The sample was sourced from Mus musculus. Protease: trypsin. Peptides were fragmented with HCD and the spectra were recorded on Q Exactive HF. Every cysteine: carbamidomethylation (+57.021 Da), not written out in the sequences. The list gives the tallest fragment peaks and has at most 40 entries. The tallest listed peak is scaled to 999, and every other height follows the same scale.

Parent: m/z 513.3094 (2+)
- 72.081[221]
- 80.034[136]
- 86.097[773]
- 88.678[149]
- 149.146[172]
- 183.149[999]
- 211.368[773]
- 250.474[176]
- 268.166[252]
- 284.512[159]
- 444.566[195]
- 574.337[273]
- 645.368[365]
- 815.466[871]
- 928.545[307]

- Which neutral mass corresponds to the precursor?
  It is 1024.604 Da, since (m/z − 1.00728) × 2 gives that value.

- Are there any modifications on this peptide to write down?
  Negative.

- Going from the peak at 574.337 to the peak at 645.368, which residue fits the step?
  That is a gap of 71.031, so it matches alanine (A) (residue mass 71.037).

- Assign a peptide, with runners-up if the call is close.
  PLGIAGLTGAR
Estimated confidence: 99%

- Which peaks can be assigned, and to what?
  Imm-L/I 86.10
a2 183.15
b3 268.17
y6 574.34
y7 645.37
y9 815.47
y10 928.55